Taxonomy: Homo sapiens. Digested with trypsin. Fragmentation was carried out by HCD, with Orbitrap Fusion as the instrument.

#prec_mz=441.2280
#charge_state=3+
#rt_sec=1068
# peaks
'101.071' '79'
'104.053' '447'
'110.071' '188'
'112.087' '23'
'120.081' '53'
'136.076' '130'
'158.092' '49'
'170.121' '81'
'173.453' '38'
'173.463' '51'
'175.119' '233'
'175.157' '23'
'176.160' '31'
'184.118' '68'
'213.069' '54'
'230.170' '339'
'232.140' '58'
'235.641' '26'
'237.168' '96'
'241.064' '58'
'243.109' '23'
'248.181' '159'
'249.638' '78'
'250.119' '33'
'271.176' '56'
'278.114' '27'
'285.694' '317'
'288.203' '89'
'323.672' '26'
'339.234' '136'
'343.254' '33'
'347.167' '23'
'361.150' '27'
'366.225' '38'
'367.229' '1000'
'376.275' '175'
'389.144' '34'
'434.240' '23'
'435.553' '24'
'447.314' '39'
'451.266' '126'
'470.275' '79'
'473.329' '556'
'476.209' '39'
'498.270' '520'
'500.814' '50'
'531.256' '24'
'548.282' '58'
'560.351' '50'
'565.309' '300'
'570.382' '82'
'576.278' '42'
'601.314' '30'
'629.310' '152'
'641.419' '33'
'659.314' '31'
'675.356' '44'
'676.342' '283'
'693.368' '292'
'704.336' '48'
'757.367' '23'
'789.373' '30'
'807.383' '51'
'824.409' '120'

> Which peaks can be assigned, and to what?
175.119 [y1+], 288.203 [y2+], 451.266 [y3+], 565.309 [y4+], 693.368 [y5+], 824.409 [y6+], 367.229 [b1+], 184.118 [b1++], 498.270 [b2+], 249.638 [b2++], 629.310 [b3+], 757.367 [b4+], 158.092 [y1-NH3+], 271.176 [y2-NH3+], 434.240 [y3-NH3+], 548.282 [y4-NH3+], 676.342 [y5-NH3+], 807.383 [y6-NH3+], 339.234 [a1+], 470.275 [a2+], 601.314 [a3+], 435.553 [p-NH3+++], 243.109 [int(QN)], 250.119 [int(NY-CO)], 278.114 [int(NY)], 101.071 [imm. Q], 104.053 [imm. M], 110.071 [imm. H], 112.087 [imm. R-NH3], 136.076 [imm. Y], 230.170 [whole tag]

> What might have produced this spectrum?
[TMT6plex]-HMMQNYLR
Match confidence: very strong, 99%

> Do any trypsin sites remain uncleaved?
It has none.

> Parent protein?
Sorting nexin-33 (SNX33, Q8WV41), residues 544 to 551.

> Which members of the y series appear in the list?
y1, y2, y3, y4, y5 and y6.

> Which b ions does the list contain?
b1, b2, b3 and b4.